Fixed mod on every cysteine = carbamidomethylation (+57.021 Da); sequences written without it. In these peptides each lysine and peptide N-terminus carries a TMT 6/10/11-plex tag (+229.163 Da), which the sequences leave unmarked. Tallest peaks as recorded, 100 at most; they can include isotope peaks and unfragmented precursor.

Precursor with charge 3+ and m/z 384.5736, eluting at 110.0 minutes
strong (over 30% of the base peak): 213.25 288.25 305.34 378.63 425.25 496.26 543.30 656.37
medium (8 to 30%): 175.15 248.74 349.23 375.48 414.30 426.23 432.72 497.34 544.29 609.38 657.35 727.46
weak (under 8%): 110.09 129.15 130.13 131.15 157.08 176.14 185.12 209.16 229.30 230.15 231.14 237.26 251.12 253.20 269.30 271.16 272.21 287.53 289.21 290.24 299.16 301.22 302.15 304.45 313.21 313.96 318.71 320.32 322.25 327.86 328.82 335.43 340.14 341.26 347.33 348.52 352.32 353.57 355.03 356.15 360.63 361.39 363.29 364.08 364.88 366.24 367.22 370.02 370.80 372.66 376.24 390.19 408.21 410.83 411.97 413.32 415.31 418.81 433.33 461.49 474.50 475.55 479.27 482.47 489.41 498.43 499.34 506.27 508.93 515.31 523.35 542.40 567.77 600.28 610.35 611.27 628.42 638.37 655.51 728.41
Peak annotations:
y1+ +R	175.15
y2+ +L	288.25
y3+ +H	425.25
y3++	213.25
y4+ +A	496.26
y4++	248.74
y5+ +L	609.38
y5++	305.34
b1+ +A	301.22
b2+ +L	414.30
b3+ +E	543.30
b4+ +L	656.37
b4++	328.82
b5+ +A	727.46
b6++ +H	432.72
b7++ +L	489.41
y1-H2O+	157.08
y2-NH3+	271.16
a3+	515.31
prec-H2O+++	378.63
imm H	110.09
b2+ 13C	415.31
y4+ 13C	497.34
b3+ 13C	544.29
y5+ 13C	610.35
b4+ 13C	657.35
b5+ 13C	728.41
Proposed peptide: ALELAHLR - 99%
Theoretical neutral mass: 1150.7025 Da | Precursor error: -3.1 ppm | Matched intensity: 78% | Backbone bonds with an ion: 7 of 7 | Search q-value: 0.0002 | Neutral mass: 1150.699 Da | Order not shown by the fragments: none

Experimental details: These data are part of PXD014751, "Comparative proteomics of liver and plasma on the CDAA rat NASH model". Biological source: Rattus norvegicus. Sample conditions: strain: Han Wistar (RjHan:WI); time: 12 weeks on diet; diet: CDAA and CSAA animals mixed in one TMT plex. The protease here was trypsin. Setup: Orbitrap Fusion Lumos, CID. Fragments were measured at unit resolution, so match them within 0.5 m/z.